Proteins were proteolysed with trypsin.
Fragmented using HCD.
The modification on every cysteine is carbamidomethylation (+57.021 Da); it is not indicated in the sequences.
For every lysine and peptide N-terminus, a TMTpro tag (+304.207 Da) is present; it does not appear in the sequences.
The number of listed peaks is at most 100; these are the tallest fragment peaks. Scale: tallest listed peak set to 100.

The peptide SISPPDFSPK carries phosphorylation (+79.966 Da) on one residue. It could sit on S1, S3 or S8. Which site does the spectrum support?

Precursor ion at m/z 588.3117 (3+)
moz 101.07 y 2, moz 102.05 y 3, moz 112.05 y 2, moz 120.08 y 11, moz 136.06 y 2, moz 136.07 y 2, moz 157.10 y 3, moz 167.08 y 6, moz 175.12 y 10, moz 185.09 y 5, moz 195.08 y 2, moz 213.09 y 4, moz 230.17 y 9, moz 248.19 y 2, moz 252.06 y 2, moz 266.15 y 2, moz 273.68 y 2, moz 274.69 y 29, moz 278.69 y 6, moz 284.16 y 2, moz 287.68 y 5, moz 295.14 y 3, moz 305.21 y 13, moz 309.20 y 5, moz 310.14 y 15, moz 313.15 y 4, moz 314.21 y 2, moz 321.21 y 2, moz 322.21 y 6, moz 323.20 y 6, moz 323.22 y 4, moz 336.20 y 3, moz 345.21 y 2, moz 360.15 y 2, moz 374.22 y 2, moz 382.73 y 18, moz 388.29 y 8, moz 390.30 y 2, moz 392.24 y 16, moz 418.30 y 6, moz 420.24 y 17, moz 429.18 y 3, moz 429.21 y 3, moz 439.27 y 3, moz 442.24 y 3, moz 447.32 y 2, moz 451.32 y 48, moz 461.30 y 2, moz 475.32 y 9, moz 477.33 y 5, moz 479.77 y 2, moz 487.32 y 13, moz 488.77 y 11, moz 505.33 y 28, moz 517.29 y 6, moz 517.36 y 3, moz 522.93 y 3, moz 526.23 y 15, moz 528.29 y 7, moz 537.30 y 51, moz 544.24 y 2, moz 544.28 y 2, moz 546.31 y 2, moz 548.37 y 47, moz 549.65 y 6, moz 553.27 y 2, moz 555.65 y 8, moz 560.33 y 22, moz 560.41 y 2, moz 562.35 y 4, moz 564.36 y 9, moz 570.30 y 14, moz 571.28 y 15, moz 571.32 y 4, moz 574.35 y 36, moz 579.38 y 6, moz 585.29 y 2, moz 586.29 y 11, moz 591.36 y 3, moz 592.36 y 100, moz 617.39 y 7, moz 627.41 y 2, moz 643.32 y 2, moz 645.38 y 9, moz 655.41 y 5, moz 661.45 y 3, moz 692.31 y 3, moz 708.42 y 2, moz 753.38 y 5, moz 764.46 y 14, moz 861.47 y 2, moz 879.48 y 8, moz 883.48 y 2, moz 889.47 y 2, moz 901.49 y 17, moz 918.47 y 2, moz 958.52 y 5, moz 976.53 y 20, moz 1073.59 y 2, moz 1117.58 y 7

y7^2 at 586.29, b3 at 592.36 and b6 at 901.49 will fit S8 but will not fit S3. A fit to b2 at 505.33, b3 at 592.36 and b6 at 901.49 is obtained with S8 and not with S1. The site turns out to be S8: SISPPDFS[Phospho]PK.

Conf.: 99%
Explained peaks: Imm-F (120.08), int(SP-CO) (157.10), int(SP-H2O) (167.08), int(SP) (185.09), int(PD) (213.09), y2^2 (274.69), whole tag (305.21), y3-H3PO4^2 (309.20), int(PPD) (310.14), int(PDF) (360.15), y4-H3PO4^2 (382.73), b1 (392.24), y1 (451.32), a2 (477.33), b2-H2O (487.32), y6-H3PO4^2 (488.77), b2 (505.33), y7-H3PO4^2 (537.30), y2 (548.37), precursor-H3PO4^3 (555.65), a3 (564.36), b3-H2O (574.35), y7^2 (586.29), b3 (592.36), y3-H3PO4 (617.39), y4-H3PO4 (764.46), y5-H3PO4 (879.48), b6-H2O (883.48), b6 (901.49), y6-H3PO4 (976.53), y7-H3PO4 (1073.59), b8-H3PO4 (1117.58)